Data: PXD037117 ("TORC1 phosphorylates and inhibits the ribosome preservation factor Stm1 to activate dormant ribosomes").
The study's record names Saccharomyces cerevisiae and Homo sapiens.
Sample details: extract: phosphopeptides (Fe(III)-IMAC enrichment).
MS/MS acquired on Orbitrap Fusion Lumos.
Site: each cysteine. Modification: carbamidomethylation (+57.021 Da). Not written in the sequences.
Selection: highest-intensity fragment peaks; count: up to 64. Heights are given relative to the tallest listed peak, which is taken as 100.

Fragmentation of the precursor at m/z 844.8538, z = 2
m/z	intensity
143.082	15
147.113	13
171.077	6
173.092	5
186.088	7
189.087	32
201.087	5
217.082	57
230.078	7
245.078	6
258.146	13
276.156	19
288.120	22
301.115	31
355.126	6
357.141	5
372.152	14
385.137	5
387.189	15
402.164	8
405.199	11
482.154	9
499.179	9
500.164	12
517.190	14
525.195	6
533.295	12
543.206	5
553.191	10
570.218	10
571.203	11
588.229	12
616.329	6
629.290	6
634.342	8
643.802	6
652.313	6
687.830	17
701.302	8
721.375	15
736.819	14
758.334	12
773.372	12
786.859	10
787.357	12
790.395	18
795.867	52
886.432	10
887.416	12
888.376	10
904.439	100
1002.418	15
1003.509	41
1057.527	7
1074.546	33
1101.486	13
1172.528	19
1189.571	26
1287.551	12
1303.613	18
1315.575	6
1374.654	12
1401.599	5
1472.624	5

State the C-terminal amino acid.
K, that is, lysine.

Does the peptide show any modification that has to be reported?
Yes, this peptide carries phosphorylation on S9.

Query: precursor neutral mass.
Result 1687.693 Da; calc: (m/z − 1.00728) × 2.

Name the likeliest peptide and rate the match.
SEANDAVNS[Phospho]STKEEK
Match confidence: 90%
Competing matches: SEANDAVNSS[Phospho]TKEEK, 10%

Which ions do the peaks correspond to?
y1 at 147.11, y2 at 276.16, y3 at 405.20, y4 at 533.30, y5 at 634.34, y6 at 721.38, y7 at 888.38, y8 at 1002.42, y9 at 1101.49, y10 at 1172.53, y11 at 1287.55, y12 at 1401.60, y12++ at 701.30, y13 at 1472.62, y13++ at 736.82, b2 at 217.08, b3 at 288.12, b4 at 402.16, b5 at 517.19, b6 at 588.23, y2-H2O at 258.15, y3-H2O at 387.19, y5-H2O at 616.33, y7-H3PO4 at 790.40, y8-H3PO4 at 904.44, y9-H3PO4 at 1003.51, y10-H3PO4 at 1074.55, y11-H3PO4 at 1189.57, y12-H3PO4 at 1303.61, y12-H3PO4++ at 652.31, y13-H3PO4 at 1374.65, y13-H3PO4++ at 687.83, b4-NH3 at 385.14, b5-H2O at 499.18, b5-NH3 at 500.16, b6-H2O at 570.22, b6-NH3 at 571.20, b13-H3PO4 at 1315.58, a2 at 189.09, precursor-H3PO4++ at 795.87, internal EA-CO at 173.09, internal AN at 186.09, internal EA at 201.09, internal ND at 230.08, internal AND at 301.12, internal ANDA at 372.15